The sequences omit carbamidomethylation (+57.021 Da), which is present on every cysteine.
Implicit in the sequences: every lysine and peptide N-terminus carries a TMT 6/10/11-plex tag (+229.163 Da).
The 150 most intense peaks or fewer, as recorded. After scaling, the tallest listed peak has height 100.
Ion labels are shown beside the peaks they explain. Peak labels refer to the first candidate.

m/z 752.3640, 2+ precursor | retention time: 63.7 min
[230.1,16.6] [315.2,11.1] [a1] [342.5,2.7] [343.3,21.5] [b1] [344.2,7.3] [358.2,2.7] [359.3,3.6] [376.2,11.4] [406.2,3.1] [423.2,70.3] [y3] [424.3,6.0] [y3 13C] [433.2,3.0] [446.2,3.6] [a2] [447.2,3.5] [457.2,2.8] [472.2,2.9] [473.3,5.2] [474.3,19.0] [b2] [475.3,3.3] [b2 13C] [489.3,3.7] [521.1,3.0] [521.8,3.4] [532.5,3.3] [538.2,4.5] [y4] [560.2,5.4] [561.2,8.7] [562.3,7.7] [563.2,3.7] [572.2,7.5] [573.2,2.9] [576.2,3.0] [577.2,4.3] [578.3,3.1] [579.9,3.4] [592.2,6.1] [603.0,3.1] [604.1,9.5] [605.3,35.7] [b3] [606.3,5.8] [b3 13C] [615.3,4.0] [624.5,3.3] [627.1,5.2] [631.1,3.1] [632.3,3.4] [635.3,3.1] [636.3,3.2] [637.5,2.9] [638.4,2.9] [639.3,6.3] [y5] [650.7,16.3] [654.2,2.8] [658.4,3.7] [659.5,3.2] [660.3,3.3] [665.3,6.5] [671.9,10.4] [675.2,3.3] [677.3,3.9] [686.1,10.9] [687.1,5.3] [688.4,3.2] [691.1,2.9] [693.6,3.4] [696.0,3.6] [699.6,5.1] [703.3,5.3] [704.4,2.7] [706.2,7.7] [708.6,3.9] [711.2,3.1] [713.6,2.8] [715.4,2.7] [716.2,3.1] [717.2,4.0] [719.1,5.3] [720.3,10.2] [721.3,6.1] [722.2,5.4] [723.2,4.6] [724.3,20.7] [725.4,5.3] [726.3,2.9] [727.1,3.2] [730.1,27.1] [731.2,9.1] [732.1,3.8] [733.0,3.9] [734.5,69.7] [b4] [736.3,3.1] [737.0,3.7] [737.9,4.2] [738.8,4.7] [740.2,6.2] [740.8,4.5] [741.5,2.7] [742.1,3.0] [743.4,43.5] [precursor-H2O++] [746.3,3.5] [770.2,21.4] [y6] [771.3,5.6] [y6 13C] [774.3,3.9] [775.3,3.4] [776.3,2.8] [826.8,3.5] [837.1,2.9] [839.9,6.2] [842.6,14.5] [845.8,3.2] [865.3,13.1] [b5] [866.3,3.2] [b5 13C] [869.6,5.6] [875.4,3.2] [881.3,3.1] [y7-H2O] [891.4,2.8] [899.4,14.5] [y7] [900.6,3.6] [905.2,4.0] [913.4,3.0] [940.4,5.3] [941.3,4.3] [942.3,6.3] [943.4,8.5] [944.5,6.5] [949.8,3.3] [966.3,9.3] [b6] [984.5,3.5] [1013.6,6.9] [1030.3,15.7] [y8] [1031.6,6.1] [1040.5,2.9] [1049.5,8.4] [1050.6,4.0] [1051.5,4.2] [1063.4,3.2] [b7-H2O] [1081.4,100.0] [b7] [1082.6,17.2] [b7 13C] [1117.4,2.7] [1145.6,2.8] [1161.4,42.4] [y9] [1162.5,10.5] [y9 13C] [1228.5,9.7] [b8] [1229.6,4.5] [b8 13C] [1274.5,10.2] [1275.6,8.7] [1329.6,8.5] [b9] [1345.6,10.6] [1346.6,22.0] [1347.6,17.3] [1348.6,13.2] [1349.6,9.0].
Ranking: {"IMMEMTDFTR": "confident"}
Molecular formula: C61[13C]4H107N14[15N]O19S3 | Calculated monoisotopic mass: 1502.7134 Da | Mass error: +0.0 ppm | Bonds covered: 9 of 9 | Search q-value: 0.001 | Precursor neutral mass: 1502.713 Da | Specificity: one end was not made by the enzyme

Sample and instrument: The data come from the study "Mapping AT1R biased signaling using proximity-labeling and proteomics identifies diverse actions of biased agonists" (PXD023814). Taxon: Homo sapiens. For digestion, trypsin was used. The experiment used CID for fragmentation. Fragment m/z values are accurate only to about 0.5.